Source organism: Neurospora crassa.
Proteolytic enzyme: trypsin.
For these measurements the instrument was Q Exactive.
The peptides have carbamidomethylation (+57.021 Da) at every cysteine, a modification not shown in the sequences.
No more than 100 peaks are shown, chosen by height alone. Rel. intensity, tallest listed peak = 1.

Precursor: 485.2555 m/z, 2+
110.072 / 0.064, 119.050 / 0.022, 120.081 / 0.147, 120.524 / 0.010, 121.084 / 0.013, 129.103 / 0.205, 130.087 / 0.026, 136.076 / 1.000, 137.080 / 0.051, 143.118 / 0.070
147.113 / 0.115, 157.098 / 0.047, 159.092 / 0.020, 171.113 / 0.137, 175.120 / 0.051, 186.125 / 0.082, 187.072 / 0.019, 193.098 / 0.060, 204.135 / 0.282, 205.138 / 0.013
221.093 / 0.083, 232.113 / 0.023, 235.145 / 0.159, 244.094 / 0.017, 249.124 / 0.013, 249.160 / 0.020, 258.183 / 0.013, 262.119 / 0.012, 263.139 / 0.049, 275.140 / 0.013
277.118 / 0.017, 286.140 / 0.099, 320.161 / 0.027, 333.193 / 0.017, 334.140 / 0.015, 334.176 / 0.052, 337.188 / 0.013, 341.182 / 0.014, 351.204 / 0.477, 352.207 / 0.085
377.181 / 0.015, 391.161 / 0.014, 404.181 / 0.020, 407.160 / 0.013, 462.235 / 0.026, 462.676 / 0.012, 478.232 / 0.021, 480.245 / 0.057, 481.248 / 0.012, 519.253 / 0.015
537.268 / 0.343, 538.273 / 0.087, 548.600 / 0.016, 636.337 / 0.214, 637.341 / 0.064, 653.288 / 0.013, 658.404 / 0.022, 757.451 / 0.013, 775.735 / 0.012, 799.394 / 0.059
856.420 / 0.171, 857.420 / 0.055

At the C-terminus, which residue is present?
Lysine [K].

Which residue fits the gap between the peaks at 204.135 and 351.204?
Between the peaks lies a gap of 147.069, matching phenylalanine (F), for which the residue mass is 147.068.

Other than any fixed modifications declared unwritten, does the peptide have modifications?
The answer is no.

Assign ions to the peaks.
- 147.113: y1 +K
- 204.135: y2 +G
- 351.204: y3 +F
- 480.245: y4 +E
- 537.268: y5 +G
- 636.337: y6 +V
- 799.394: y7 +Y
- 856.420: y8 +G
- 171.113: b2 +IG
- 334.176: b3 +Y
- 129.103: y1-H2O
- 130.087: y1-NH3
- 186.125: y2-H2O
- 333.193: y3-H2O
- 462.235: y4-H2O
- 232.113: y4-NH3 2+
- 519.253: y5-H2O
- 143.118: a2
- 157.098: int(VG)
- 187.072: int(GE)
- 193.098: int(GY-CO)
- 221.093: int(GY)
- 235.145: int(YV-CO)
- 249.124: int(EF-CO)
- 263.139: int(YV)
- 277.118: int(EF)
- 286.140: int(VGE)
- 320.161: int(GYV)
- 334.140: int(GEF)
- 377.181: int(GYVG)
- 391.161: int(GEFG)
- 120.081: imm F
- 136.076: imm Y
- 121.084: imm F isotope
- 137.080: imm Y isotope
- 205.138: y2 isotope
- 352.207: y3 isotope
- 481.248: y4 isotope
- 538.273: y5 isotope
- 637.341: y6 isotope
- 857.420: y8 isotope

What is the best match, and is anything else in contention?
IGYVGEFGK - 0.99

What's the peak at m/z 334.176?
At m/z 334.176 the ion is b3, which denotes the first 3 residues (IGY), charge 1+.

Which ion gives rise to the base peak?
The peak at m/z 136.076 is assigned to imm Y, which represents the immonium ion of tyrosine.

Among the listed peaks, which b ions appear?
b2 and b3.

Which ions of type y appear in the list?
y1, y2, y3, y4, y5, y6, y7 and y8.